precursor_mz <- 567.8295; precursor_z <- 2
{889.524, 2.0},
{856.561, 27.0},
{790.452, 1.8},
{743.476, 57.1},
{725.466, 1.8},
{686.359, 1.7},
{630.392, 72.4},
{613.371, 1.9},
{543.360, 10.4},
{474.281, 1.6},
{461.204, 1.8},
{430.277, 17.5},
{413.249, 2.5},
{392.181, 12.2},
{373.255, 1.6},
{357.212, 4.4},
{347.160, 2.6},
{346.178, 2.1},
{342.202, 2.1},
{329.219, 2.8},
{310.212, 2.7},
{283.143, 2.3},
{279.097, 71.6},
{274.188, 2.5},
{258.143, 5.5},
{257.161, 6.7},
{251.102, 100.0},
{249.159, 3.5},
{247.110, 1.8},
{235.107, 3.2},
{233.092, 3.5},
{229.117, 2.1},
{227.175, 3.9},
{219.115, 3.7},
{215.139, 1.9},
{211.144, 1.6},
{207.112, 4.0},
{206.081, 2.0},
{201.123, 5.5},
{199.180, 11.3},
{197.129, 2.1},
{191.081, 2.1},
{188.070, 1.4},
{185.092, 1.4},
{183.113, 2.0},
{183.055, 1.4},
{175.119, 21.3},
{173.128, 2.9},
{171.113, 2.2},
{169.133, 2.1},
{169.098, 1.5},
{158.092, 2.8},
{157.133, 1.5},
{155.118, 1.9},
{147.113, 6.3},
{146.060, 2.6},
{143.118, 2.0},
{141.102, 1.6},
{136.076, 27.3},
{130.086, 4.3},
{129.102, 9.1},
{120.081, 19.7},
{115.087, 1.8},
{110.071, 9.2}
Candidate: DYLISLGVVR
Reliability: 0.99
Modified residues: none; Molecular formula: C52H87N13O15; Theoretical neutral mass: 1133.6445 Da; Error: -0.0 ppm; Share of listed intensity explained: 80%; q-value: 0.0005; Neutral mass: 1133.644 Da
Ion assignments:
y1	175.119
y2	274.188
y3	373.255
y4	430.277
y5	543.360
y6	630.392
y7	743.476
y8	856.561
b2	279.097
b3	392.181
y1-17	158.092
y2-17	257.161
y4-17	413.249
y6-17	613.371
y7-18	725.466
a2	251.102
internal LG-28	143.118
internal LG	171.113
internal IS-28	173.128
internal IS-18	183.113
internal LI-28	199.180
internal IS	201.123
internal LI	227.175
internal SLG	258.143
internal SLGV	357.212
Y immonium	136.076

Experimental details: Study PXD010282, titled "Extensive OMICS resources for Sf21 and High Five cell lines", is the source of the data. Organisms in this study: Spodoptera frugiperda and Trichoplusia ni. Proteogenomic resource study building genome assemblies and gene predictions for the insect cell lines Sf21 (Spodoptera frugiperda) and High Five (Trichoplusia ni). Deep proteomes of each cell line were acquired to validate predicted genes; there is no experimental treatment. The sample: strain: Sf21; material: cells; extract: tryptic peptides, high pH reversed-phase prefractionated; method: MaxQuant Andromeda peak list, HCD FTMS. Proteins were proteolysed with trypsin. Where isotope peaks gave a fragment's charge, it was converted to its singly charged m/z.